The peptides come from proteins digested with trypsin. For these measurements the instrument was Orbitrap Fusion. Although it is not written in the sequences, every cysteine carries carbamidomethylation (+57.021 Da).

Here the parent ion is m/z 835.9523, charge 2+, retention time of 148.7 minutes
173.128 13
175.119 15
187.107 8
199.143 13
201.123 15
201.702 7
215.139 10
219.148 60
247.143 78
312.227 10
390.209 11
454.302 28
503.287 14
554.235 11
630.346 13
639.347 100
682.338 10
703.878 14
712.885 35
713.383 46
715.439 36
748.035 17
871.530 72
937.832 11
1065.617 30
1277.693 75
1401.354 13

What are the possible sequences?
FVFPDGHGVIVLASGR (confidence 0.99)

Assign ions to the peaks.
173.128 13 ?
175.119 15 y1
187.107 8 ?
199.143 13 ?
201.123 15 ?
201.702 7 ?
215.139 10 ?
219.148 60 a2
247.143 78 b2
312.227 10 VIV internal
390.209 11 y4
454.302 28 ?
503.287 14 y5
554.235 11 ?
630.346 13 y13-H2O 2+
639.347 100 y13 2+
682.338 10 ?
703.878 14 y14-H2O 2+
712.885 35 y14 2+
713.383 46 y14 2+ isotope
715.439 36 y7
748.035 17 ?
871.530 72 y9
937.832 11 ?
1065.617 30 y11
1277.693 75 y13
1401.354 13 ?

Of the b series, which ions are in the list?
b2.

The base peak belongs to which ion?
Identity of m/z 639.347: y13 2+ - the last 13 residues (PDGHGVIVLASGR), charge 2+.

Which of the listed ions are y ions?
y1, y4, y5, y7, y9, y11, y13 and y14.